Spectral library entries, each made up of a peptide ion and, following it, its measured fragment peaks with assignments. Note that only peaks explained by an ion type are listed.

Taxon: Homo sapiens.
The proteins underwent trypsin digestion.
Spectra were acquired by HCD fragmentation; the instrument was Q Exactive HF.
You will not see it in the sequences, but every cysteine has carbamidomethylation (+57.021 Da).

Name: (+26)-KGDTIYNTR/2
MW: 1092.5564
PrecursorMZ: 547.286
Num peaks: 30
127.123 23 a1
136.075 28 imm Y
155.117 65 b1
158.092 16 y1-NH3
175.118 62 y1
195.113 8 b2-NH3
212.139 12 b2
216.098 5 NT internal
259.140 12 y2-NH3
276.165 16 y2
310.139 11 b3-NH3
327.165 17 b3
330.165 7 DTI internal
373.182 8 y3-NH3
410.203 10 b4-H2O
411.186 18 b4-NH3
523.286 6 b5-H2O
524.270 14 b5-NH3
536.246 7 y4-NH3
538.279 6 p-H2O++
538.771 100 p-NH3++
541.297 7 b5
553.271 48 y4
666.354 31 y5
687.331 7 b6-NH3
767.402 74 y6
801.379 6 b7-NH3
818.399 8 b7
882.429 40 y7
939.449 100 y8
Confidence in the match: 90%